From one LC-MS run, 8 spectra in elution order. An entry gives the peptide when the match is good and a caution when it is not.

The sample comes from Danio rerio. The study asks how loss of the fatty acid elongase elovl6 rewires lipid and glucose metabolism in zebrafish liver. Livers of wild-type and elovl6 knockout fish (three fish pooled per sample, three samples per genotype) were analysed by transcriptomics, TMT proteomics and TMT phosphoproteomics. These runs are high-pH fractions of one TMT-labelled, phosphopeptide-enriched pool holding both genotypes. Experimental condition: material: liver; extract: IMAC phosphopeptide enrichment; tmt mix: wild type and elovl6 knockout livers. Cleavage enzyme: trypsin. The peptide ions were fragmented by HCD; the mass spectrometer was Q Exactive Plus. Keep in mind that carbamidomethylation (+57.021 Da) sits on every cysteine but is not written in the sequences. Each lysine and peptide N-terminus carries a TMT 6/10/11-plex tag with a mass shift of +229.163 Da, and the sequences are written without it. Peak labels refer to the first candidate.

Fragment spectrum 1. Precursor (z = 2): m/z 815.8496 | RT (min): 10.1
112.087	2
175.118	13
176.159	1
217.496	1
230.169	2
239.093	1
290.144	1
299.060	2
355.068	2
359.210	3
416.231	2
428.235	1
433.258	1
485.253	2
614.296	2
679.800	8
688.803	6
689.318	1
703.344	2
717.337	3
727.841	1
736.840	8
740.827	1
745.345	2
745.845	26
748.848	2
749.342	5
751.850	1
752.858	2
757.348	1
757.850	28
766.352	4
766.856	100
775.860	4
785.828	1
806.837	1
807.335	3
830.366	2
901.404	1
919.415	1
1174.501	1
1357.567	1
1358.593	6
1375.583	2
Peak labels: 112.087 imm R-NH3 | 175.118 y1 | 230.169 whole tag | 290.144 y2 | 359.210 b1 | 416.231 b2 | 428.235 y3-H2O | 485.253 b3-H3PO4 | 614.296 b4-H3PO4 | 679.800 b11-H3PO4++ | 703.344 y6 | 766.856 p-H3PO4++ | 806.837 p-H2O++ | 807.335 p-NH3++ | 830.366 b6-H3PO4 | 901.404 b7-H3PO4 | 919.415 y8 | 1174.501 y11-H3PO4 | 1358.593 b11-H3PO4
Hits:
1) EGS(ph)ESEAGERDR (confident)
Precursor error: +0.7 ppm
Bonds covered: 6 of 11
Measured neutral mass: 1629.685 Da

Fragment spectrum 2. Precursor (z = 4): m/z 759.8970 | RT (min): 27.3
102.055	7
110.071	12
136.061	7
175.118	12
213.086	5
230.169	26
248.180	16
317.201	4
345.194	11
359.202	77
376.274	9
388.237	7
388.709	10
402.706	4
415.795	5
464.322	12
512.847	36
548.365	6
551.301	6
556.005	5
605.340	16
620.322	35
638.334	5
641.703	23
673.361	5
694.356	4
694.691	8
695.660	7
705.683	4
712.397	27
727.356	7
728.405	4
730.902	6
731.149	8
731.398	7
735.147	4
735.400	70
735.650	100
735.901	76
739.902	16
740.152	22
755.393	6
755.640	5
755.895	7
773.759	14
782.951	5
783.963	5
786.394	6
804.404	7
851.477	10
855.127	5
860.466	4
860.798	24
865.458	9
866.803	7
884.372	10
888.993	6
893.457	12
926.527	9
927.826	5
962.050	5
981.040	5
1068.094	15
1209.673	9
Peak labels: 102.055 imm E | 175.118 y1 | 213.086 int PD | 230.169 whole tag | 317.201 b1 | 359.202 y3 | 388.237 b2 | 551.301 b3 | 556.005 y11+++ | 605.340 y9++ | 620.322 b4-H2O | 638.334 b4 | 641.703 y14+++ | 712.397 y16+++ | 755.393 p-H2O++++ | 755.640 p-NH3++++ | 755.895 p-NH3++++ iso1 | 783.963 y10++ | 804.404 b6-H3PO4 | 851.477 int PPPSKD | 865.458 b13-H3PO4++ | 884.372 b6-H2O | 893.457 b19+++ | 926.527 y13++ | 962.050 y14++ | 1068.094 y16++ | 1209.673 y9
Hits:
1) SAYSPS(ph)PDAGEVKPPPSKDPSR (possible)
2) SAYS(ph)PSPDAGEVKPPPSKDPSR (possible)
The fragments leave the site open.
Measured neutral mass: 3035.559 Da

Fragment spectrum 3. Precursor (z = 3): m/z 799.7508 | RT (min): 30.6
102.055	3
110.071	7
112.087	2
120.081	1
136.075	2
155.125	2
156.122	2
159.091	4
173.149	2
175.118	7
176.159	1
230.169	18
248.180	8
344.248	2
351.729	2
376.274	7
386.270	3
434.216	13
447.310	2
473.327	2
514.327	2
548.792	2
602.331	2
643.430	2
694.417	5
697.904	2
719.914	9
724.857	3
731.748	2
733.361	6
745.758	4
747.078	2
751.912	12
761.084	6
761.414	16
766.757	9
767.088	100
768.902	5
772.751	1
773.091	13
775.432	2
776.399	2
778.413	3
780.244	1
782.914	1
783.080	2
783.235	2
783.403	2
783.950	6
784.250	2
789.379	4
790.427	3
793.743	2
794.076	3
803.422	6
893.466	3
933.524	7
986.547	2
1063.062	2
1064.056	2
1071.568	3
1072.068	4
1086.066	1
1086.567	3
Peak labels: 102.055 imm E | 112.087 imm R-NH3 | 175.118 y1 | 230.169 whole tag | 386.270 b1 | 434.216 y3 | 514.327 b2 | 602.331 int KED | 694.417 b4-H3PO4 | 733.361 y6 | 767.088 p-H3PO4+++ | 775.432 b9++ | 783.950 b10-H3PO4++ | 793.743 p-H2O+++ | 794.076 p-NH3+++ | 803.422 y12++ | 893.466 y14-H3PO4++ | 933.524 b13-H3PO4++
Hits:
1) RQPT(ph)GLTKEDLADVCR (likely)
2) RQPTGLT(ph)KEDLADVCR (unlikely)
The fragments leave the site open.
Measured neutral mass: 2396.231 Da

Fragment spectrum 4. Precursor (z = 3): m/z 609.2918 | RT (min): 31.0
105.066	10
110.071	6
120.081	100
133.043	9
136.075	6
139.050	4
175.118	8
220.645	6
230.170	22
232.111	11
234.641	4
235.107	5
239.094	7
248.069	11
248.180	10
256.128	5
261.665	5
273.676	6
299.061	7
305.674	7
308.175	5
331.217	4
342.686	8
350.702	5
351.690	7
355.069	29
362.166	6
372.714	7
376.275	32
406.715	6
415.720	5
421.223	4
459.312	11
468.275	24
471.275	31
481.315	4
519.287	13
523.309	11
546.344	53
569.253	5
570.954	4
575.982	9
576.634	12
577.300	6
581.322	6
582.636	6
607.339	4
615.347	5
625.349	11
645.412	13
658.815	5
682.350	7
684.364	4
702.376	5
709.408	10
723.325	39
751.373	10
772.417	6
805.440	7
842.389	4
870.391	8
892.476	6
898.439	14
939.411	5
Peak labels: 110.071 imm H | 120.081 imm F | 136.075 imm Y | 175.118 y1 | 230.170 whole tag | 234.641 b2++ | 308.175 b3++ | 331.217 b1 | 342.686 b4-H2O++ | 351.690 b4++ | 406.715 b5-H2O++ | 415.720 b5++ | 468.275 b2 | 519.287 y5 | 615.347 b3 | 682.350 y6 | 684.364 b4-H2O | 702.376 b4 | 751.373 y7-H3PO4 | 898.439 y8-H3PO4
Hits:
1) THFSQFS(ph)YSASVR (probable)
Precursor error: +7.5 ppm
Bonds covered: 8 of 12
Measured neutral mass: 1824.854 Da

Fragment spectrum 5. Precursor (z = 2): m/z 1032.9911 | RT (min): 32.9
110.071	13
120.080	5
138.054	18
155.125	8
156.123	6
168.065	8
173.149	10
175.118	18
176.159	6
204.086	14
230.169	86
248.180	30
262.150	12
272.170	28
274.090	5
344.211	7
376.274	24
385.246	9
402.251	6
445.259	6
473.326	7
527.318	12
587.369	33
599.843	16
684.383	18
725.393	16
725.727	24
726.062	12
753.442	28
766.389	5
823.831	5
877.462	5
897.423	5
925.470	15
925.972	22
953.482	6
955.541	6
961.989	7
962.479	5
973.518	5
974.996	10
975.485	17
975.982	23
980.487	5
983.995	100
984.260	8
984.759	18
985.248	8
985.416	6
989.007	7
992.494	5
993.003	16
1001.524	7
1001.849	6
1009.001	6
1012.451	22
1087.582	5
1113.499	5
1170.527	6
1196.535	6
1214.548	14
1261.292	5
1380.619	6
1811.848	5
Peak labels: 120.080 imm F | 230.169 whole tag | 344.211 b1 | 376.274 y1 | 445.259 b2 | 587.369 y3 | 753.442 y5-H3PO4 | 766.389 b5 | 897.423 b6 | 955.541 y7-H3PO4 | 983.995 p-H3PO4++ | 1012.451 b7 | 1113.499 b8 | 1196.535 b9-H2O | 1214.548 b9 | 1380.619 b11-H3PO4
Hits:
1) NTSSFMDTTPS(ph)PNK (confident)
Precursor error: +1.7 ppm
Bonds covered: 9 of 13
Measured neutral mass: 2063.968 Da

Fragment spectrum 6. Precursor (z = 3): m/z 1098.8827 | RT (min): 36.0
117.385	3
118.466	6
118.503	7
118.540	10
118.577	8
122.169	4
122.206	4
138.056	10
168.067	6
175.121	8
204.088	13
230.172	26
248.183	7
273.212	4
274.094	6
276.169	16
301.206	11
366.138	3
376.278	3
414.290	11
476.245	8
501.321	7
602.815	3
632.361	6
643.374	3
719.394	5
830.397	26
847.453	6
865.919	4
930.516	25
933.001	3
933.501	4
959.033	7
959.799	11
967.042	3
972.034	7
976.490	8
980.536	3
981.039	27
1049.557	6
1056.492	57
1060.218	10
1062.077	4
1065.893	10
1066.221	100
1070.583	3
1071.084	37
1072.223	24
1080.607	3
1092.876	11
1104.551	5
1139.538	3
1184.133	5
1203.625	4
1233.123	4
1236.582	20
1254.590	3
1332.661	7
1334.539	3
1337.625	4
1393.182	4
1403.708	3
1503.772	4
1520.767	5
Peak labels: 175.121 y1 | 273.212 a1 | 276.169 y2 | 301.206 b1 | 414.290 b2 | 476.245 y4 | 501.321 b3 | 632.361 b4 | 719.394 b5 | 830.397 y7 | 847.453 b6 | 930.516 b13++ | 933.001 y15-H3PO4++ | 933.501 y15-H3PO4++ iso1 | 972.034 b14-H2O++ | 976.490 b7 | 981.039 b14++ | 1056.492 y9 | 1066.221 p-H3PO4+++ | 1071.084 b16-H3PO4++ | 1092.876 p-H2O+++ | 1104.551 b8 | 1139.538 y10-H3PO4 | 1184.133 b18-H3PO4++ | 1203.625 b9 | 1233.123 b18++ | 1236.582 y11-H3PO4 | 1332.661 b10 | 1337.625 y12-H3PO4 | 1403.708 b11
Hits:
1) ALSMSQEQVEAVKTPT(ph)PEPQEAETR (probable)
2) ALSMSQEQVEAVKT(ph)PTPEPQEAETR (unlikely)
The fragments leave the site open.
Precursor error: +0.2 ppm
Bonds covered: 18 of 24
Measured neutral mass: 3293.626 Da

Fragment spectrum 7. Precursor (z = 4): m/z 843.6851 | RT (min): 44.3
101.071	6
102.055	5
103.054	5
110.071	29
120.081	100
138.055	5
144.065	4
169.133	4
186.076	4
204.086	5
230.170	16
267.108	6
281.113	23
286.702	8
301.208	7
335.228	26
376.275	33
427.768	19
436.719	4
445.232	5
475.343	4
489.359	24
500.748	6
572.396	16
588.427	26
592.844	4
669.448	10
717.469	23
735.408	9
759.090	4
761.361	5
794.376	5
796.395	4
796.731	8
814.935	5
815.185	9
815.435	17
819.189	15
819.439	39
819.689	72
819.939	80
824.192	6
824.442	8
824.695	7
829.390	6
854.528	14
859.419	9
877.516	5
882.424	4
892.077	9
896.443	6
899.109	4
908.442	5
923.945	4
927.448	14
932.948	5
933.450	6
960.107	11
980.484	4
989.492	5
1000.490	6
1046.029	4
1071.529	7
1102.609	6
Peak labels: 101.071 imm Q | 102.055 imm E | 110.071 imm H | 230.170 whole tag | 376.275 y1 | 427.768 y5++ | 489.359 y2 | 588.427 y3 | 592.844 y8++ | 717.469 y4 | 819.189 p-H3PO4++++ | 819.439 p-H3PO4++++ iso1 | 819.689 p-H3PO4++++ iso2 | 819.939 p-H3PO4++++ iso3 | 854.528 y5 | 877.516 y13++ | 1000.490 b8-NH3 | 1071.529 b9-NH3
Hits:
1) TSQAQSGQAPS(ph)HELETIITTQHEVLK (unlikely)
2) TSQAQS(ph)GQAPSHELETIITTQHEVLK (unlikely)
3) TS(ph)QAQSGQAPSHELETIITTQHEVLK (unlikely)
The fragments leave the site open.
Measured neutral mass: 3370.711 Da

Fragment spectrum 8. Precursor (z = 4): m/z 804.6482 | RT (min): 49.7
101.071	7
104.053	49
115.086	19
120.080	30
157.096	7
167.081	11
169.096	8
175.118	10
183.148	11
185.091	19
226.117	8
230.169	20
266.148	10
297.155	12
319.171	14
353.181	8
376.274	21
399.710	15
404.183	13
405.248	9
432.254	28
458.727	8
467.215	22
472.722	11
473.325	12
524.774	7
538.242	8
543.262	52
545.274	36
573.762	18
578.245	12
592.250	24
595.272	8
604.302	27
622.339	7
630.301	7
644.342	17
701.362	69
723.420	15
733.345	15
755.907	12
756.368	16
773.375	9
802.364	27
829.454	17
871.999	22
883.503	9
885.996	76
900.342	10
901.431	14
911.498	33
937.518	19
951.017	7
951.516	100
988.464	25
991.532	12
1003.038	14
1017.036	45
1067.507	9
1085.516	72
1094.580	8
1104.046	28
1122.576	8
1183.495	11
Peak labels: 104.053 imm M | 157.096 int VG | 167.081 int PS-H2O | 175.118 y1 | 185.091 int PS | 230.169 whole tag | 319.171 y3 | 405.248 int PLPP | 432.254 y4 | 543.262 y11-H3PO4++ | 545.274 b3 | 592.250 y11++ | 604.302 y6 | 644.342 b4 | 701.362 b5 | 733.345 y7 | 802.364 y8-H3PO4 | 829.454 b14++ | 883.503 a7 | 885.996 b15++ | 900.342 y8 | 901.431 y9-H3PO4 | 911.498 b7 | 951.516 b16++ | 988.464 y10-H3PO4 | 1017.036 b17++ | 1085.516 y11-H3PO4 | 1104.046 y21-H3PO4++ | 1183.495 y11
Hits:
1) AEDVGPLPPLREPGLMMPSVS(ph)EGDLSGR (confident)
Precursor error: +0.9 ppm
Bonds covered: 14 of 27
Measured neutral mass: 3214.564 Da